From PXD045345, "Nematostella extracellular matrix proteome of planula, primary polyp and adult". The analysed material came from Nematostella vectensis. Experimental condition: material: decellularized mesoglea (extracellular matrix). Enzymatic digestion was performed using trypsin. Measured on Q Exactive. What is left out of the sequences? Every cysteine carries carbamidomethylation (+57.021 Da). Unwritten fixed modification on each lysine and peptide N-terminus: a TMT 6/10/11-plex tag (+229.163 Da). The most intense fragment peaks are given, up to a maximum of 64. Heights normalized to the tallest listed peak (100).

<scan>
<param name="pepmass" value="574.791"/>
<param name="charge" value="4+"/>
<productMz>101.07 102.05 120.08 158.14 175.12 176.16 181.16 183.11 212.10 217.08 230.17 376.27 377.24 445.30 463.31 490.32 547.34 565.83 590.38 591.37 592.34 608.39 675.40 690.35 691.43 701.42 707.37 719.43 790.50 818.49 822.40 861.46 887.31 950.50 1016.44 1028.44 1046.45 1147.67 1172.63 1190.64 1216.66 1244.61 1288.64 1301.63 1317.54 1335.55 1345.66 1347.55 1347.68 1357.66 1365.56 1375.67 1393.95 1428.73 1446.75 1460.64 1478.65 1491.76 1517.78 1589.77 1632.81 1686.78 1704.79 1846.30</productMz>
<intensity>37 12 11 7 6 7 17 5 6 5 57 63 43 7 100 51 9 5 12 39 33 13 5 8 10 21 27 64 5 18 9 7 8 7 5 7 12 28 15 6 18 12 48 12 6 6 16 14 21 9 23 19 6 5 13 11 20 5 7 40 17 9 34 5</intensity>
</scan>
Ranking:
1. FLTQVIGFDSVDDESK and a calcium ion in place of two protons (+37.947 Da), position not fixed by the fragments (90%)
Neutral mass: 2295.135 Da
Peak identities: 101.07 imm. Q | 102.05 imm. E | 120.08 imm. F | 217.08 int(ES) | 230.17 cleaved tag | 376.27 y1 | 377.24 b1 | 445.30 y2-H2O | 463.31 y2 | 490.32 b2 | 591.37 b3 | 592.34 y3 | 690.35 y4-NH3 | 691.43 a4 | 701.42 b4-H2O | 707.37 y4 | 719.43 b4 | 790.50 a5 | 818.49 b5 | 822.40 y5 | 1288.64 b9 | 1347.55 y10-H2O | 1347.68 a10 | 1357.66 b10-H2O | 1365.56 y10 | 1375.67 b10 | 1460.64 y11-H2O | 1478.65 y11 | 1589.77 b12 | 1686.78 b13-H2O | 1704.79 b13